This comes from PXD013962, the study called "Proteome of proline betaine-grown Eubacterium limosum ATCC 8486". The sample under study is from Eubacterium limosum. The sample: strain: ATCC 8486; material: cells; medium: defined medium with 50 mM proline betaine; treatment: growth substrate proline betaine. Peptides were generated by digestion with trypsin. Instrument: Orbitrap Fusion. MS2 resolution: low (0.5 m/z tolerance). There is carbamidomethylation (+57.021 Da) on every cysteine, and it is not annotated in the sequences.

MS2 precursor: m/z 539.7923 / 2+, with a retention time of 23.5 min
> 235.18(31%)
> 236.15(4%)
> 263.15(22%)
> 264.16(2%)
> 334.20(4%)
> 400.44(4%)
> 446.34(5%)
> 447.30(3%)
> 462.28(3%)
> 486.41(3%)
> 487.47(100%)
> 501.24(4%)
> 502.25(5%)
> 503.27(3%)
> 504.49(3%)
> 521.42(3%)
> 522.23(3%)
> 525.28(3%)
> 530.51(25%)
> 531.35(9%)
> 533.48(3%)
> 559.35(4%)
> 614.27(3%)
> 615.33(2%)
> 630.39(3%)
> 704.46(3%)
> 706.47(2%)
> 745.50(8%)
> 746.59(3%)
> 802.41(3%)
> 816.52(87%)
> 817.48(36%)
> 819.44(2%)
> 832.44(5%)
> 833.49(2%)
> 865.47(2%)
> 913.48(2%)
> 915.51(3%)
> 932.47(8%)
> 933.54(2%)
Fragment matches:
| m/z | ion |
|---|---|
| 630.39 | y5 |
| 745.50 | y6 |
| 816.52 | y7 |
| 263.15 | b2 |
| 334.20 | b3 |
| 819.44 | b7 |
| 932.47 | b8 |
| 802.41 | b7-NH3 |
| 235.18 | a2 |
| 530.51 | precursor-H2O(2+) |
| 746.59 | y6 iso1 |
| 817.48 | y7 iso1 |
| 933.54 | b8 iso1 |
ID: YVADEQLIK (99%)
Theoretical neutral mass: 1077.5706 Da
Intensity explained: 55%
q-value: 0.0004
Neutral mass: 1077.570 Da